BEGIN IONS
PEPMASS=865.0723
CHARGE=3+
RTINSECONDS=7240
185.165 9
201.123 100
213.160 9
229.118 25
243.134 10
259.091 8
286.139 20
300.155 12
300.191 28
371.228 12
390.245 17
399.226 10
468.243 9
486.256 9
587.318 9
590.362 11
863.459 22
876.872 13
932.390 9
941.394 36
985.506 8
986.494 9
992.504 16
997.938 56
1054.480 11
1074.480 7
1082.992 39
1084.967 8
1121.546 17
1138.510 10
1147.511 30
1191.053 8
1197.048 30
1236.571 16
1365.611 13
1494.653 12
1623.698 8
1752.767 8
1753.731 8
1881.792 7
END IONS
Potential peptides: {"SIVEGIIEEEEEDEEGSESISKR": 0.99}
Mods: none | Elemental formula: C106H173N27O48 | Theoretical neutral mass: 2592.1926 Da | Precursor mass error: +0.9 ppm | Explained intensity: 90% | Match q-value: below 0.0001 | Source protein: Protein phosphatase methylesterase 1 (PPME1, Q9Y570) | Location: 249-271
Explained peaks:
390.245 y3 +SKR
590.362 y5 +SI
863.459 y8 +GSE
992.504 y9 +E
1121.546 y10 +E
1236.571 y11 +D
1365.611 y12 +E
1494.653 y13 +E
1623.698 y14 +E
876.872 y15^2 +E
1881.792 y16 +E
941.394 y16^2
997.938 y17^2 +I
1054.480 y18^2 +I
1082.992 y19^2 +G
1147.511 y20^2 +E
1197.048 y21^2 +V
201.123 b2 +SI
300.191 b3 +V
486.256 b5 +EG
932.390 y16-H2O^2
1074.480 y19-NH3^2
1138.510 y20-H2O^2
468.243 b5-H2O
185.165 internal IV-CO
213.160 internal IV
229.118 internal VE
243.134 internal IE
259.091 internal EE
286.139 internal VEG
300.155 internal EGI
399.226 internal IVEG

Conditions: The study's record names Homo sapiens and Mus musculus. Protein cleavage by trypsin. Which instrument? Q Exactive.